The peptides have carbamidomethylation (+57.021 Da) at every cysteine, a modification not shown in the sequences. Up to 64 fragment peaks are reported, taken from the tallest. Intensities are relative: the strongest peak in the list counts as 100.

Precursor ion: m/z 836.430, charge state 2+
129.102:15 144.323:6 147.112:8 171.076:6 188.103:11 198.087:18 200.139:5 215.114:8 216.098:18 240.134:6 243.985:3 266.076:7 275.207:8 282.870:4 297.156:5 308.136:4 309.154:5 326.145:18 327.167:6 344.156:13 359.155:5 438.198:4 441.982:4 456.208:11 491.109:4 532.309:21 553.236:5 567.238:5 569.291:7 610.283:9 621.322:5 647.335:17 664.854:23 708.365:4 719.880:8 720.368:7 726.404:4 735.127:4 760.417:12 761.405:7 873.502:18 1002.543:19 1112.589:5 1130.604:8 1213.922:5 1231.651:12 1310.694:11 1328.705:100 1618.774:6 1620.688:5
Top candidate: NTQPTQEIIDQEKK
Conf.: very high
Explained intensity: 76% | Bond coverage: 11 of 13 | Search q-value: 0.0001 | Protein match: Thymosin beta (tmsb1, A0A671W855) | Organism: Sparus aurata
Marked peaks:
129.102 15 y1-H2O
144.323 6 n/a
147.112 8 y1
171.076 6 n/a
188.103 11 a2
198.087 18 b2-H2O
200.139 5 n/a
215.114 8 n/a
216.098 18 b2
240.134 6 n/a
243.985 3 n/a
266.076 7 n/a
275.207 8 y2
282.870 4 n/a
297.156 5 n/a
308.136 4 n/a
309.154 5 TQP-H2O internal
326.145 18 b3-H2O
327.167 6 TQP internal
344.156 13 b3
359.155 5 TQE internal
438.198 4 n/a
441.982 4 n/a
456.208 11 PTQE internal
491.109 4 n/a
532.309 21 y4
553.236 5 n/a
567.238 5 n/a
569.291 7 PTQEI internal
610.283 9 n/a
621.322 5 n/a
647.335 17 y5
664.854 23 y11(2+)
708.365 4 n/a
719.880 8 y12-H2O(2+)
720.368 7 y12-NH3(2+)
726.404 4 n/a
735.127 4 n/a
760.417 12 y6
761.405 7 n/a
873.502 18 y7
1002.543 19 y8
1112.589 5 y9-H2O
1130.604 8 y9
1213.922 5 n/a
1231.651 12 y10
1310.694 11 y11-H2O
1328.705 100 y11
1618.774 6 n/a
1620.688 5 n/a

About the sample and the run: The sample was sourced from Sparus aurata. The sample: material: skin mucus; treatment: hypoxia. Peptides were generated by digestion with trypsin. Instrument = Q Exactive.